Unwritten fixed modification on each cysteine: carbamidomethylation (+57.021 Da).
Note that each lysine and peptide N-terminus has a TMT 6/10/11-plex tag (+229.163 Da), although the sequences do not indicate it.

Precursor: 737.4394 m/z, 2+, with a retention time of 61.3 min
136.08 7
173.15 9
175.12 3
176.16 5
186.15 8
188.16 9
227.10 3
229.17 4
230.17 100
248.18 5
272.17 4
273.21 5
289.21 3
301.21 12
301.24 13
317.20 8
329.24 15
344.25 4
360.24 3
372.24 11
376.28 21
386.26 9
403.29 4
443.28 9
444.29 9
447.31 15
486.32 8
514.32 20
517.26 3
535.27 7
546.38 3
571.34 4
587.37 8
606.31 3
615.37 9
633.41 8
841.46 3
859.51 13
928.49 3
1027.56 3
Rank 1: VGQTPESVAK (confident, 99%)
Elemental formula: C59[13C]8H114N14[15N]2O20 | Calculated monoisotopic mass: 1472.8604 Da | Mass error: +2.6 ppm | Matched intensity: 64% | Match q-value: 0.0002 | Protein match: NAD(P) transhydrogenase, mitochondrial (EHUX00137_LOCUS26172, A0A7S3STK5) | Residues: 52-61 | Organism: Emiliania huxleyi | Measured neutral mass: 1472.864 Da | Order not shown by the fragments: P5-E6
Fragment matches:
230.17: tag ion
301.24: a1
329.24: b1
376.28: y1
386.26: b2
447.31: y2
486.32: a3
514.32: b3
546.38: y3
587.37: a4
615.37: b4
633.41: y4
841.46: b6
859.51: y6
928.49: b7
1027.56: b8

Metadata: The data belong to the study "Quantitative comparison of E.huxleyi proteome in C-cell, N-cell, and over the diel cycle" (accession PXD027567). The sample was prepared from Emiliania huxleyi. Digestion: trypsin. How were the spectra acquired? On Q Exactive HF, using HCD.